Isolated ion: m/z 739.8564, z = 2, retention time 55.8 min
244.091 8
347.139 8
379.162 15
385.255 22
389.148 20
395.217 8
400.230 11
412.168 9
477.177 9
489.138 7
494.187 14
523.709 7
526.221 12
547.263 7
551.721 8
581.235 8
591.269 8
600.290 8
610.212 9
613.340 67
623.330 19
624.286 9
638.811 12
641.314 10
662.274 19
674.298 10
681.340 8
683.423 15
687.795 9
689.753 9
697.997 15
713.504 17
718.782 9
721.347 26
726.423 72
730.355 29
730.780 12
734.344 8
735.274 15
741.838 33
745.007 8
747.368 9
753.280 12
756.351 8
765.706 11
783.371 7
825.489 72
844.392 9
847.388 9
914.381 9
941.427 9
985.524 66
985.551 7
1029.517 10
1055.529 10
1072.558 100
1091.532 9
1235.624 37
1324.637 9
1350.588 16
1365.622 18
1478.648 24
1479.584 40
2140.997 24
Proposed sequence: NEYSC[+57.0215]VVKHQSK [strong]
Calculated monoisotopic mass: 1477.6984 Da | Precursor error: -0.1 ppm | Matched intensity: 39% | Backbone bonds with an ion: 5 of 11
Matched peaks: y6 (726.423) | y7 (825.489) | y8 (985.524) | y9 (1072.558) | y10 (1235.624) | b2 (244.091) | b4 (494.187) | b6 (753.280) | y9-17 (1055.529) | b3-18 (389.148) | b6-18 (735.274) | a3 (379.162) | internal-SC[+57.0215]V (347.139)

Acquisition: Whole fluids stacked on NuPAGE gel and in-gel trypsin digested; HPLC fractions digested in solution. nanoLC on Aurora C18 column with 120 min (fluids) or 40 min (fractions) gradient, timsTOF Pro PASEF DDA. Digestion enzyme: trypsin. Spectra from timsTOF Pro.